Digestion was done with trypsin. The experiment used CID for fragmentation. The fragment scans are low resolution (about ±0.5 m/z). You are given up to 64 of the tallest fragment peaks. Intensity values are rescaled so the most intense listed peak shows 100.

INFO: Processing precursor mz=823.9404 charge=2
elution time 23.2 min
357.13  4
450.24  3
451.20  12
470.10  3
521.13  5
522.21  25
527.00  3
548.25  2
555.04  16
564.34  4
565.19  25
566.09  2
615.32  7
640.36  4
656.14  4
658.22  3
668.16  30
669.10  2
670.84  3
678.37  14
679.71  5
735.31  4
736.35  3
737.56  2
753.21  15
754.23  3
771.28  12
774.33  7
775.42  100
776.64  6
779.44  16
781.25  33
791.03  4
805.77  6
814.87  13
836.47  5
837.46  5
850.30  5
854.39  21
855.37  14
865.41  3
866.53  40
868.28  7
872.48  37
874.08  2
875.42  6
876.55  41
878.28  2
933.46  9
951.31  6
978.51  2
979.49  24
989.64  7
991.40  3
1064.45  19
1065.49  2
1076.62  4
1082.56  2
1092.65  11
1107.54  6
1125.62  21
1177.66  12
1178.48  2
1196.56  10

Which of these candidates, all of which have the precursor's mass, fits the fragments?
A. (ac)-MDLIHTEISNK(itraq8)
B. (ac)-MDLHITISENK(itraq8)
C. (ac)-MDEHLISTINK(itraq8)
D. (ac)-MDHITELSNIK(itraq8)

Option C. The number of matched b and y ions is 7 for A, 10 for B, 16 for C and 9 for D.

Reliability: 99%
Peak assignments: 451.20 = y1, 527.00 = a4, 548.25 = y2-NH3, 555.04 = b4, 565.19 = y2, 566.09 = y2 isotope, 615.32 = y8++, 668.16 = b5, 669.10 = b5 isotope, 678.37 = y3, 753.21 = a6, 779.44 = y4, 781.25 = b6, 814.87 = prec-H2O++, 850.30 = b7-H2O, 866.53 = y5, 868.28 = b7, 951.31 = b8-H2O, 979.49 = y6, 1064.45 = b9-H2O, 1065.49 = b9-H2O isotope, 1082.56 = b9, 1092.65 = y7, 1196.56 = b10